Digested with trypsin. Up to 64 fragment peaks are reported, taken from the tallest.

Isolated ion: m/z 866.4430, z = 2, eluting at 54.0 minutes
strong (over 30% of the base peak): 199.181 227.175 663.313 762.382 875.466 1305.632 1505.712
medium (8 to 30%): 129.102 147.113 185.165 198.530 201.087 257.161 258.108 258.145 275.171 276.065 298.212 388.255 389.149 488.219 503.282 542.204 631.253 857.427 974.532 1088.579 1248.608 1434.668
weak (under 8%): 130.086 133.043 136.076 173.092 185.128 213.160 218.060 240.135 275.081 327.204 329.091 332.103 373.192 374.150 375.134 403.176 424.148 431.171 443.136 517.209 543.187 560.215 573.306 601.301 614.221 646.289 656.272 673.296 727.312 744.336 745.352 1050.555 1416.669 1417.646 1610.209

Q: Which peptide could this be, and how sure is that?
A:
1. LIAEGC[+57.0215]NVLVC[+57.0215]DLQK (confident, 99%)

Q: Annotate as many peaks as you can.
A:
  147.113 y1
  275.171 y2
  388.255 y3
  503.282 y4
  663.313 y5
  762.382 y6
  875.466 y7
  974.532 y8
  1088.579 y9
  1248.608 y10
  1305.632 y11
  1434.668 y12
  1505.712 y13
  227.175 b2
  298.212 b3
  129.102 y1-H2O
  130.086 y1-NH3
  257.161 y2-H2O
  258.145 y2-NH3
  646.289 y5-NH3
  745.352 y6-NH3
  1416.669 y12-H2O
  1417.646 y12-NH3
  199.181 a2
  173.092 int(AE-CO)
  185.128 int(IA)
  185.165 int(VL-CO)
  201.087 int(AE)
  213.160 int(VL)
  218.060 int(GC[+57.0215])
  258.108 int(AEG)
  275.081 int(C[+57.0215]N)
  276.065 int(C[+57.0215]D)
  327.204 int(NVL)
  332.103 int(GC[+57.0215]N)
  373.192 int(LVC[+57.0215])
  374.150 int(C[+57.0215]NV)
  375.134 int(VC[+57.0215]D)
  389.149 int(C[+57.0215]DL)
  431.171 int(GC[+57.0215]NV)
  488.219 int(LVC[+57.0215]D)
  517.209 int(C[+57.0215]DLQ)
  133.043 imm(C(cam))